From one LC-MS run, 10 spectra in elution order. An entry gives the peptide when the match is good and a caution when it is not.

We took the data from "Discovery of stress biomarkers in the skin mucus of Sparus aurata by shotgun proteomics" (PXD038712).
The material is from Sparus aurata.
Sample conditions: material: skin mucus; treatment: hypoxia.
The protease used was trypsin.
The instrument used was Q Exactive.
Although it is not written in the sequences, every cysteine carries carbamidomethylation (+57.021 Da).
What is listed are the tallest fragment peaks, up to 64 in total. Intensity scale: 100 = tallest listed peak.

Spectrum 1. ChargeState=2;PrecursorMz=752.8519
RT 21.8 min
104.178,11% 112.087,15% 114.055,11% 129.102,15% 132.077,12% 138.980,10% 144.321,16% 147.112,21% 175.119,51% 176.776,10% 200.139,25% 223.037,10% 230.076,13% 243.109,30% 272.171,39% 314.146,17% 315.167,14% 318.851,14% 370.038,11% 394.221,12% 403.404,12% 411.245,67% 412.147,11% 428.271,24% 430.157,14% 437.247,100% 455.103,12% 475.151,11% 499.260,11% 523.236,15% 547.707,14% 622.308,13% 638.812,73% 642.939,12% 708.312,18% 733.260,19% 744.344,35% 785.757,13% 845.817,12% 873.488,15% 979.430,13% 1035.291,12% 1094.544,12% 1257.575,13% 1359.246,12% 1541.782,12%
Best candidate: (ac)-ADNSSDTSSAVPRR, 0.99
Matched intensity: 48%; Protein match: Potassium channel tetramerization domain containing 5 (KCTD5, A0A671W5T2); Location: 2-15; Residues the ladder does not order: N3-S4, S5-D6, S8-V11, P12-R13
Annotated peaks:
- 112.09: immonium R-NH3
- 114.06: b(1)
- 175.12: y(1)
- 230.08: int DN
- 411.25: y(3)-NH3
- 412.15: b(4)-H2O
- 428.27: y(3)
- 430.16: b(4)
- 437.25: y(8)++
- 638.81: y(12)++
- 733.26: b(7)
- 744.34: p-NH3++
- 873.49: y(8)

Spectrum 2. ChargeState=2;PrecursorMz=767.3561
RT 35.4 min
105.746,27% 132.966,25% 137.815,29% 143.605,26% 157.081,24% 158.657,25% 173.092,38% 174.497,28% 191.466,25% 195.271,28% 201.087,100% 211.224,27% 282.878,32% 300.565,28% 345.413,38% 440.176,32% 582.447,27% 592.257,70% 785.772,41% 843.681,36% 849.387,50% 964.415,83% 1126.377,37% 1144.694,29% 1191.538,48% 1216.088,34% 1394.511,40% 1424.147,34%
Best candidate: EAAANLDSGISDNEK, 0.90
Matched intensity: 40%; Protein match: Trichohyalin-like (LOC115580185, A0A671TIU8); Location: 853-867; Residues the ladder does not order: E1-A2, N5-L6, S8-I10, S11-K15
Annotated peaks:
- 173.09: a(2)
- 201.09: b(2)
- 440.18: b(5)-NH3
- 592.26: y(5)
- 849.39: y(8)
- 964.42: y(9)
- 1191.54: y(11)

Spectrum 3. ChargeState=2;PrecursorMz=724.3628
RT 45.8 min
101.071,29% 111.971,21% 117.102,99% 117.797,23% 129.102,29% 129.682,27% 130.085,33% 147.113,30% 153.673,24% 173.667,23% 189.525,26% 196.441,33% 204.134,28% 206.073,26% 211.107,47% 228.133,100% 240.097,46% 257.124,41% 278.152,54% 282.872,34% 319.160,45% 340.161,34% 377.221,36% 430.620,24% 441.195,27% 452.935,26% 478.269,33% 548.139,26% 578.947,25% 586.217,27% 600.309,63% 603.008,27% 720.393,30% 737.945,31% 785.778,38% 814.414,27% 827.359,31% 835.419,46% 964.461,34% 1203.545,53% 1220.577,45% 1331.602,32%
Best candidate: VQQQEDELTVMK, 0.90
Matched intensity: 41%; Protein match: Echinoderm microtubule-associated protein-like 4 (LOC115597163, A0A671XXX1); Location: 38-49; Residues the ladder does not order: V1-Q2, E7-L8
Annotated peaks:
- 101.07: immonium Q
- 129.10: y(1)-H2O
- 130.09: y(1)-NH3
- 147.11: y(1)
- 211.11: b(2)-NH3
- 228.13: b(2)
- 278.15: y(2)
- 377.22: y(3)
- 478.27: y(4)
- 720.39: y(6)
- 835.42: y(7)
- 964.46: y(8)
- 1203.55: y(10)-NH3
- 1220.58: y(10)
- 1331.60: y(11)-NH3

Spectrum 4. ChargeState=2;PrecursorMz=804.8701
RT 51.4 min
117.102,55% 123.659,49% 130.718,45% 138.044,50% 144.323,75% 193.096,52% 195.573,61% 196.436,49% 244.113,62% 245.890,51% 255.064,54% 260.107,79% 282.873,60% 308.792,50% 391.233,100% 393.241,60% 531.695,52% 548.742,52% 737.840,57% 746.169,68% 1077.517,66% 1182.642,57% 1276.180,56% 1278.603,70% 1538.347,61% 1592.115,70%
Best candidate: VCANSSEDNLQPFK, 0.90
Matched intensity: 20%; Protein match: Formin 1 (FMN1, A0A671XA55); Location: 1171-1184; Residues the ladder does not order: V1-C2, N4-S5, S6-Q11, P12-K14
Annotated peaks:
- 260.11: b(2)
- 391.23: y(3)
- 1077.52: y(9)
- 1278.60: y(11)

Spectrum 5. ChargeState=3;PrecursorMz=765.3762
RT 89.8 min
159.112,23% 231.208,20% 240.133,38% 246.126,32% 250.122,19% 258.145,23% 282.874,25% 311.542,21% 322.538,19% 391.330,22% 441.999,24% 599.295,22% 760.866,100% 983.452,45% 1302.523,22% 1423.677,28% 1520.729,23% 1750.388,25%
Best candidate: VASVCLGSPPETISWEYRDK, 0.90
Matched intensity: 52%; Protein match: Bleomycin hydrolase (BLMH, A0A671WIL6); Location: 226-245; Residues the ladder does not order: V1-S3, V4-S8, P10-E11, T12-I13, S14-K20
Annotated peaks:
- 240.13: b(3)-H2O
- 258.15: b(3)
- 599.30: y(9)++
- 760.87: y(12)++
- 983.45: y(7)
- 1423.68: y(11)
- 1520.73: y(12)

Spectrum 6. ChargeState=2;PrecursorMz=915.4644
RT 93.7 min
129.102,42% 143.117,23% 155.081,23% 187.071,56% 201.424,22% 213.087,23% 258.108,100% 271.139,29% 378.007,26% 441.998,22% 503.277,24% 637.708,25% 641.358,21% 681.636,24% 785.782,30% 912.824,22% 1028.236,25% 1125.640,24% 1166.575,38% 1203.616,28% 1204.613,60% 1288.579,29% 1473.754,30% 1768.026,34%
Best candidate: DAAVNGVVDSITANGVAKE, 0.90
Matched intensity: 34%; Protein match: Clustered mitochondria protein homolog (si:ch211-166a6.5, A0A671VX12); Location: 1387-1405; Residues the ladder does not order: D1-A2, N5-V7, V8-N14, G15-E19
Annotated peaks:
- 187.07: b(2)
- 258.11: b(3)
- 271.14: int VNG
- 503.28: y(5)
- 1203.62: y(12)
- 1473.75: y(15)

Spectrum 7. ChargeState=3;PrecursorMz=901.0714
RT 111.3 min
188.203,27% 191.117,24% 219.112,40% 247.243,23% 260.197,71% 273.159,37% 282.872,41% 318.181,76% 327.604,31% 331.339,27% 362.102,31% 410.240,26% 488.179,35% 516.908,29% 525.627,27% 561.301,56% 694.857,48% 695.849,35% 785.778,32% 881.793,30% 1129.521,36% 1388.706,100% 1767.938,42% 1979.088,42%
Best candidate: AVFAMDDMTESDPTETEAAKWDLK, 0.60 / anything else, 0.40
Annotated peaks:
- 260.20: y(2)
- 318.18: b(3)
- 362.10: int MDD
- 561.30: y(4)
- 694.86: y(12)++
- 1388.71: y(12)

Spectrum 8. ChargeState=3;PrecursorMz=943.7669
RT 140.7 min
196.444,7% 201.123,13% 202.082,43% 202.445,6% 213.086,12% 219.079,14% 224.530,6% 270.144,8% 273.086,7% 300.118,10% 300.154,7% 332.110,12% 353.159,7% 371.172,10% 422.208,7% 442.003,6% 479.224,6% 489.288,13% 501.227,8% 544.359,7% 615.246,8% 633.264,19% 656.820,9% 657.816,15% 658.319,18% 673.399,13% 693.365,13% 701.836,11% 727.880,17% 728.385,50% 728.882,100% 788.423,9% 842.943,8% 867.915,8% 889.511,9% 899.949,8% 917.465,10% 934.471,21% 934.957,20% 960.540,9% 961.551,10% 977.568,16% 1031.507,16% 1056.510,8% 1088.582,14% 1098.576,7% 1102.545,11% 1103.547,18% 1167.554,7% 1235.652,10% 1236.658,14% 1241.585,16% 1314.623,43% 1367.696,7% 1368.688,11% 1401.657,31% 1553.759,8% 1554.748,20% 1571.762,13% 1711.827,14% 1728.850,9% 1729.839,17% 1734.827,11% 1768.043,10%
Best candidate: MSMPSWFDIYGLSPDANEDEAGIKR, 0.90
Matched intensity: 33%; Protein match: Acyl-protein thioesterase 1 (LYPLA1, A0A671TV42); Location: 67-91; Residues the ladder does not order: M1-S2, M3-I9, G11-L12, P14-D15, A21-R25
Annotated peaks:
- 219.08: b(2)
- 300.12: int SPD
- 332.11: b(3)-H2O
- 353.16: int PSW-H2O
- 371.17: int PSW
- 544.36: y(5)
- 633.26: int PSWFD
- 657.82: y(12)++
- 658.32: y(12)++ iso1
- 673.40: y(6)
- 788.42: y(7)
- 867.92: y(16)++
- 917.47: y(8)
- 1031.51: y(9)
- 1102.55: y(10)
- 1314.62: y(12)
- 1401.66: y(13)
- 1553.76: y(15)-H2O
- 1554.75: y(15)-NH3
- 1571.76: y(15)
- 1734.83: y(16)

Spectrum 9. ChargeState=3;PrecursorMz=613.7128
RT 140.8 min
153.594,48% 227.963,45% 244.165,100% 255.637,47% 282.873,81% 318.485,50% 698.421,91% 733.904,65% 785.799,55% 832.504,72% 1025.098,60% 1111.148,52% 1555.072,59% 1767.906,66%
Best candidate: ALVHGIIAGVPIPFPIPK, 0.60 / anything else, 0.40
Annotated peaks:
- 244.17: y(2)
- 698.42: y(6)
- 832.50: b(9)

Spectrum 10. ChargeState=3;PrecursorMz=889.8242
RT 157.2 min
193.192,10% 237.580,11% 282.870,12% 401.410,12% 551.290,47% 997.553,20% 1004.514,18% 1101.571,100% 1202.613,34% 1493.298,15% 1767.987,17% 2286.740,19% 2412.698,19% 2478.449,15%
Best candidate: ALAGDLETLLLELLTPPLQYEAQR, 0.60 / anything else, 0.40
Annotated peaks:
- 551.29: y(9)++
- 997.55: b(10)
- 1004.51: y(8)
- 1101.57: y(9)
- 1202.61: y(10)